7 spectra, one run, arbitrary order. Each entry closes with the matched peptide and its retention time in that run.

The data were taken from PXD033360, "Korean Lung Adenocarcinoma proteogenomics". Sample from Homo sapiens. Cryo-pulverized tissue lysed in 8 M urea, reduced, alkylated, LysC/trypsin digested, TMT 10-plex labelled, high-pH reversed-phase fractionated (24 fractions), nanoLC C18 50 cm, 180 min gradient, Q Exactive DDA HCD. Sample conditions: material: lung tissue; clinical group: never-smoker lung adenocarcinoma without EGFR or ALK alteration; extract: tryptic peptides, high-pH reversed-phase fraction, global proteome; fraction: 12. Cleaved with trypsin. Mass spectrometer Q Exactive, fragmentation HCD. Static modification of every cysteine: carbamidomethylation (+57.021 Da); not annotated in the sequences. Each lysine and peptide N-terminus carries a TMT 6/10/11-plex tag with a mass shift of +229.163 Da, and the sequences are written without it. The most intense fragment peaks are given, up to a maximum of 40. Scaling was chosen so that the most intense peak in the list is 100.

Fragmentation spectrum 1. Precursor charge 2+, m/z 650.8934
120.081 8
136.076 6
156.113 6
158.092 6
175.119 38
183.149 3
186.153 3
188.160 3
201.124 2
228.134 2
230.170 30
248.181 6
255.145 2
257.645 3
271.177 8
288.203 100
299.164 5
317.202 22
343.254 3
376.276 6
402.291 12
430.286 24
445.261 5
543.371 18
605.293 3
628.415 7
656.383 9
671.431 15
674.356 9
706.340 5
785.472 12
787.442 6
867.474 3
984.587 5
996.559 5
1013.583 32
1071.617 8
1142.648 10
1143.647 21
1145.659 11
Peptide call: SILQNLDLR
Est. probability: 99%
Identified fragments:
y1-NH3: 158.092
y1: 175.119
int. NL: 228.134
cleaved tag: 230.170
y2-NH3: 271.177
y2: 288.203
b1: 317.202
a2: 402.291
b2: 430.286
b3: 543.371
b4: 671.431
b5: 785.472
y8: 984.587
b7-NH3: 996.559
b7: 1013.583
tR = 143.9 min

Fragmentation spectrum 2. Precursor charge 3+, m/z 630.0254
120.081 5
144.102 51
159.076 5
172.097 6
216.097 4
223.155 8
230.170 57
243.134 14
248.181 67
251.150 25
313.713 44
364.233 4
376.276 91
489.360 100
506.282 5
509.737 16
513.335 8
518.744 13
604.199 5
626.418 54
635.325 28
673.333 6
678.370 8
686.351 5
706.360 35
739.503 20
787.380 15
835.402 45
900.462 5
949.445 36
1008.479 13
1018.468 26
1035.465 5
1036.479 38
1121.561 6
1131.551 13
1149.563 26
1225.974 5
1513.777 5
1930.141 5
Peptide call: FEEAENSLLHLK
Est. probability: 99%
Identified fragments:
imm(F): 120.081
int. LH-CO: 223.155
cleaved tag: 230.170
int. LH: 251.150
y3 2+: 313.713
int. LLH: 364.233
y1: 376.276
y2: 489.360
b2: 506.282
y3: 626.418
b3: 635.325
a4: 678.370
b4: 706.360
y4: 739.503
b5: 835.402
b6: 949.445
a7: 1008.479
b7-H2O: 1018.468
b7: 1036.479
a8: 1121.561
b8-H2O: 1131.551
b8: 1149.563
tR = 146.5 min

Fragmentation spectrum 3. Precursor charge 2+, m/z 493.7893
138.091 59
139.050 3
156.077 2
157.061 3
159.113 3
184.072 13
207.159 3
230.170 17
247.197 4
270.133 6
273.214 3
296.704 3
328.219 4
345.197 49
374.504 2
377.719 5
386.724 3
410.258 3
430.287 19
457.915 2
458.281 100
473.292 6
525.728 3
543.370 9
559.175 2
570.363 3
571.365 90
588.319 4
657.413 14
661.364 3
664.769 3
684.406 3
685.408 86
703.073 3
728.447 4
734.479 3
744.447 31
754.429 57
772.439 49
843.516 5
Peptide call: DLLNSVP
Est. probability: 90%
Identified fragments:
cleaved tag: 230.170
b1: 345.197
a2: 430.287
b2: 458.281
a3: 543.370
b3: 571.365
a4: 657.413
b4: 685.408
a5: 744.447
b5-H2O: 754.429
b5: 772.439
tR = 148.4 min

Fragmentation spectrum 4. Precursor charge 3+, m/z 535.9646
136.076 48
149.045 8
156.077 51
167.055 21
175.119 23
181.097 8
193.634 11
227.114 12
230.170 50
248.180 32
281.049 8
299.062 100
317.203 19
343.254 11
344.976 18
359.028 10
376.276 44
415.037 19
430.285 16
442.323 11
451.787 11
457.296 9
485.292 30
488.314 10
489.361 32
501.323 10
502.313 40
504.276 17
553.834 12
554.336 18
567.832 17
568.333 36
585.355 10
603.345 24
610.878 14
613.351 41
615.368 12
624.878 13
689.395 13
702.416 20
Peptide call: SPAQYQVVLSER
Est. probability: 99%
Identified fragments:
imm(Y): 136.076
y1: 175.119
cleaved tag: 230.170
b1: 317.203
a3: 457.296
b3: 485.292
y4: 504.276
a4: 585.355
y5: 603.345
b4: 613.351
y6: 702.416
tR = 114.3 min

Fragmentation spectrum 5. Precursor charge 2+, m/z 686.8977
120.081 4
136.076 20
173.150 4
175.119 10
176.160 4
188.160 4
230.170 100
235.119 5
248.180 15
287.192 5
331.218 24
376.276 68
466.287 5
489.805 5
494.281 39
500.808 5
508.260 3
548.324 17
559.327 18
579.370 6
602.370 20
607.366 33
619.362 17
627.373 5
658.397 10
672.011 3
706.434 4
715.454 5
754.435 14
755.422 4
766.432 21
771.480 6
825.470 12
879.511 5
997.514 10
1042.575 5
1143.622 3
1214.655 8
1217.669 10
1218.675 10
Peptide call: TYIFAGDK
Est. probability: 99%
Identified fragments:
imm(F): 120.081
imm(Y): 136.076
cleaved tag: 230.170
b1: 331.218
y1: 376.276
a2: 466.287
b2: 494.281
y3: 548.324
a3: 579.370
b3: 607.366
y4: 619.362
b4: 754.435
y5: 766.432
b5: 825.470
y6: 879.511
b7: 997.514
y7: 1042.575
tR = 124.9 min

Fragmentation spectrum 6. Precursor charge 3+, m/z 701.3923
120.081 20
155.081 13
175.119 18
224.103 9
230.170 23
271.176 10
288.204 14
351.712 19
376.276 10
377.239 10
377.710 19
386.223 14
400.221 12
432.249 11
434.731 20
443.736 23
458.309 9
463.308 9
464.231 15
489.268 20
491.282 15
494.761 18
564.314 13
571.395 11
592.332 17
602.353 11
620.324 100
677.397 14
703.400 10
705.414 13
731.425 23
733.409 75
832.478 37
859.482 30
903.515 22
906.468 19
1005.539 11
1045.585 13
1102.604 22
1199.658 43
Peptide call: FNEIVAPGSVQCLAVLR
Est. probability: 99%
Identified fragments:
imm(F): 120.081
int. PG: 155.081
y1: 175.119
cleaved tag: 230.170
y2-NH3: 271.176
y2: 288.204
b1: 377.239
y4: 458.309
b2: 491.282
y5: 571.395
a3: 592.332
b3: 620.324
a4: 705.414
y6: 731.425
b4: 733.409
b5: 832.478
y7: 859.482
b6: 903.515
y9: 1045.585
y10: 1102.604
y11: 1199.658
tR = 159.3 min

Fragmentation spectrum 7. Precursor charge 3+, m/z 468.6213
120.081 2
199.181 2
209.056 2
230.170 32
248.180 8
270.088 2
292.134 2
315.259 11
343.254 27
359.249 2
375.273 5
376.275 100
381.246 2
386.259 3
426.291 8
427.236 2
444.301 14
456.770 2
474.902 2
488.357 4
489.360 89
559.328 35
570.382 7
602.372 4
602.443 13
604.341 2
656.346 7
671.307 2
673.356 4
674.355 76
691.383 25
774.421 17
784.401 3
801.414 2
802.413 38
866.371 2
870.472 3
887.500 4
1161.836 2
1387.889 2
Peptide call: LTDDQLIK
Est. probability: 99%
Identified fragments:
cleaved tag: 230.170
a1: 315.259
b1: 343.254
y1-NH3: 359.249
y1: 376.275
b2-H2O: 426.291
b2: 444.301
y2: 489.360
b3: 559.328
y3: 602.443
b4-H2O: 656.346
b4: 674.355
a5: 774.421
b5-H2O: 784.401
b5: 802.413
tR = 126.0 min